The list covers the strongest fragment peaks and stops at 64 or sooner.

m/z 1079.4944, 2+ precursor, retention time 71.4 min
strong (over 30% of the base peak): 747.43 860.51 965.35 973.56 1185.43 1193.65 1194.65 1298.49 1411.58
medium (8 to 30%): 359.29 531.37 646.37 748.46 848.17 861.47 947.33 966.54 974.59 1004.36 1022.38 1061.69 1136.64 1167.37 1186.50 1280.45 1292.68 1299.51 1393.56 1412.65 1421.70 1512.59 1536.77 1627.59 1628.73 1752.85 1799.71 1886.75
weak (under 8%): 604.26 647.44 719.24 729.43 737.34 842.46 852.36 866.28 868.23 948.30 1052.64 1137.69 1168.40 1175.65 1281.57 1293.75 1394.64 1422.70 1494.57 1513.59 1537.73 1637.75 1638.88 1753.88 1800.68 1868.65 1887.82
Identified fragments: {"y3 +SPR": 359.29, "y5 +GD": 531.37, "y6 +D": 646.37, "y7 +T": 747.43, "y8 +I": 860.51, "y9 +I": 973.56, "y10 +Y": 1136.64, "y11 +G": 1193.65, "y12 +V": 1292.68, "y13 +E": 1421.70, "y14 +D": 1536.77, "y15 +T": 1637.75, "y16 +D": 1752.85, "b6": 737.34, "b7 +E": 866.28, "b8 +V": 965.35, "b9 +G": 1022.38, "b10 +Y": 1185.43, "b11 +I": 1298.49, "b12 +I": 1411.58, "b13 +T": 1512.59, "b14 +D": 1627.59, "b16 +GD": 1799.71, "b17 +S": 1886.75, "y7-H2O": 729.43, "y8-H2O": 842.46, "y11-H2O": 1175.65, "b5-H2O": 604.26, "b6-H2O": 719.24, "b8-H2O": 947.33, "b9-H2O": 1004.36, "b10-H2O": 1167.37, "b11-H2O": 1280.45, "b12-H2O": 1393.56, "b13-H2O": 1494.57, "y6 M+1": 647.44, "y7 M+1": 748.46, "y8 M+1": 861.47, "b8-H2O M+1": 948.30, "b8 M+1": 966.54, "y9 M+1": 974.59, "y10 M+1": 1137.69, "b10-H2O M+1": 1168.40, "b10 M+1": 1186.50, "y11 M+1": 1194.65, "b11-H2O M+1": 1281.57, "y12 M+1": 1293.75, "b11 M+1": 1299.51, "b12-H2O M+1": 1394.64, "b12 M+1": 1412.65, "y13 M+1": 1422.70, "b13 M+1": 1513.59, "y14 M+1": 1537.73, "b14 M+1": 1628.73, "y15 M+1": 1638.88, "y16 M+1": 1753.88, "b16 M+1": 1800.68, "b17 M+1": 1887.82}
Sequence: EYIDTDEVGYIITDGDSPR (confidence 99%)
Monoisotopic mass: 2156.9750 Da | Bond coverage: 14 of 18

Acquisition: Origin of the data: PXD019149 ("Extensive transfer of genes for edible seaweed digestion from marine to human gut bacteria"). The biological source of the sample is Bacteroides thetaiotaomicron. Sample conditions: strain: 3731. Enzyme: trypsin. Instrument: LTQ Orbitrap Classic (fragmentation by CID). Fragment masses are of low resolution, good to about 0.5 m/z.